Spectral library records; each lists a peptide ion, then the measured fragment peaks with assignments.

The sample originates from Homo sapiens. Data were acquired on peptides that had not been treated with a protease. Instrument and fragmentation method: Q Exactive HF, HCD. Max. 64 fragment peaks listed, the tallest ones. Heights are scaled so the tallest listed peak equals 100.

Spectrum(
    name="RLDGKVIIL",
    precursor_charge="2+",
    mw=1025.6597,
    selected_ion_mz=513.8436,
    peakList={72.082: (28, "imm(V)"), 74.061: 3, 81.071: 6, 84.046: 6, 84.082: (22, "imm(K-NH3)"), 86.098: (87, "imm(L/I)"), 101.072: 5, 102.056: 5, 102.093: 100, 110.073: 5, 120.082: 11, 123.118: 34, 128.108: 4, 129.104: 16, 132.103: (8, "y1"), 157.135: 4, 159.067: 6, 184.171: 4, 185.166: 7, 187.146: 6, 199.182: 16, 202.109: 14, 213.161: 6, 214.003: 4, 216.125: 42, 227.177: (9, "y2-H2O"), 229.157: 4, 234.180: 4, 245.188: (19, "y2"), 256.157: 4, 265.162: 6, 283.076: 4, 284.188: 6, 301.083: 6, 306.201: 7, 321.211: 8, 322.178: 4, 326.203: (20, "b6-H2O 2+"), 335.208: (11, "b6 2+"), 342.217: 8, 346.153: 15, 360.168: 20, 369.240: 5, 377.753: 59, 385.223: (9, "b3"), 391.751: (28, "b7 2+"), 406.752: 49, 425.783: 6, 434.296: 58, 448.294: (7, "b8 2+"), 456.260: 4, 498.847: 6, 555.328: 4, 570.341: (11, "b5"), 585.380: 9, 629.333: 11, 641.418: 6, 651.398: (5, "b6-H2O"), 669.402: 12, 683.424: 4, 729.423: 11, 754.500: (9, "a7"), 782.495: (18, "b7"), 843.455: 17}
)
Probability correct: 0.98

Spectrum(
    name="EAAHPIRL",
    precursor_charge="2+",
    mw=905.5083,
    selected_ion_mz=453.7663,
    peakList={70.066: (22, "imm(P)"), 72.082: 17, 74.061: 6, 84.046: (6, "imm(E-H2O)"), 84.082: 36, 86.098: (33, "imm(L/I)"), 88.041: 3, 101.072: 4, 102.056: (6, "a1"), 104.072: 3, 110.073: (71, "imm(H)"), 112.088: (3, "imm(R-NH3)"), 115.088: 4, 120.082: 6, 129.067: 2, 129.104: 34, 132.103: (10, "y1"), 136.063: 7, 136.077: 2, 155.083: 5, 159.078: 4, 166.063: 3, 167.018: 3, 173.094: (13, "a2"), 173.130: 3, 175.121: 2, 181.110: (10, "internal-AH-CO"), 183.078: (5, "b2-H2O"), 184.075: 9, 186.126: 3, 187.146: 3, 189.089: 3, 192.079: 3, 201.089: (10, "b2"), 209.105: (14, "internal-AH"), 215.062: 4, 217.084: 2, 219.136: 4, 226.121: 2, 240.136: 4, 261.663: 5, 271.081: 2, 280.144: (3, "internal-AAH"), 288.206: (4, "y2"), 318.206: (23, "y5 2+"), 353.724: (4, "y6 2+"), 363.181: 20, 367.249: (3, "internal-PIR"), 381.191: (10, "a4"), 385.259: 22, 388.217: (20, "b7 2+"), 389.243: (7, "y7 2+"), 391.176: (15, "b4-H2O"), 397.223: 7, 401.291: (3, "y3"), 409.187: (7, "b4"), 420.868: 5, 438.879: 24, 440.858: 8, 444.760: (20, "precursor-H2O 2+"), 481.316: (4, "y4-NH3"), 498.344: (100, "y4"), 635.405: (10, "y5"), 706.444: (6, "y6")}
)
Probability correct: 0.99